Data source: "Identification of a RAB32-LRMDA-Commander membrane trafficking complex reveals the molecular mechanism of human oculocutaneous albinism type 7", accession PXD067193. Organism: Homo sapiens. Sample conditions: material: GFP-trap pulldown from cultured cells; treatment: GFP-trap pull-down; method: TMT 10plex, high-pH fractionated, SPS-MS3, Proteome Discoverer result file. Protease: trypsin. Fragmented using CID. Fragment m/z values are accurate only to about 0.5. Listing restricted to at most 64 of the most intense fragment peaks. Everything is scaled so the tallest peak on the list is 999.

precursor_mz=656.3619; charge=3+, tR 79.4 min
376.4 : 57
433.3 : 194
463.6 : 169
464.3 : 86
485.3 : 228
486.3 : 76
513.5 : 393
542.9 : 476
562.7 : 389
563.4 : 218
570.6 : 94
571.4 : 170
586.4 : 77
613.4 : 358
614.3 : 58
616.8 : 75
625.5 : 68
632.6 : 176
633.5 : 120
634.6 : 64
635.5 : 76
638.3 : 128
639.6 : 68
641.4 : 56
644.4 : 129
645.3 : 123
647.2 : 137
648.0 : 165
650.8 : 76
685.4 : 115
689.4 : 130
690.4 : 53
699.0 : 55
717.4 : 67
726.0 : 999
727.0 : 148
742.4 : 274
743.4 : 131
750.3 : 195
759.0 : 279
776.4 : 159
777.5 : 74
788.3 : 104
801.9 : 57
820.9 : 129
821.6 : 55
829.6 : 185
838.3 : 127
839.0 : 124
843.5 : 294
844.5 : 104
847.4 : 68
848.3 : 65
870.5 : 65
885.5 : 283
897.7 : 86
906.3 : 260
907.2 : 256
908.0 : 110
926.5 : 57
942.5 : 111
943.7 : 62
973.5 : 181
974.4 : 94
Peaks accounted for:
* 571.4 = y5
* 685.4 = y6 +N
* 742.4 = y7 +G
* 843.5 = y8 +T
* 942.5 = y9 +V
* 586.4 = b3 +[+229.1629]-VEQ
* 926.5 = b6 +PQD
* 513.5 = b7^2+ +V
* 562.7 = b8^2+ +V
* 613.4 = b9^2+ +T
* 699.0 = b11^2+ +GN
* 743.4 = y7 iso1
* 844.5 = y8 iso1
* 943.7 = y9 iso1
Peptide: [+229.1629]-VEQPQDVVTGNPTVVR (confidence 0.90)
Modifications: a TMT 6/10/11-plex tag on the N-terminus
Elemental formula: C82[13C]4H144N23[15N]O28
Calculated mass: 1966.0686 Da
Explained intensity: 26%
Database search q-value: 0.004
Protein match: Ras GTPase-activating-like protein IQGAP3 (IQGAP3, Q86VI3)
Observed mass: 1966.064 Da
Order not fixed by the main ion series: V1-Q3, P4-D6, P12-R16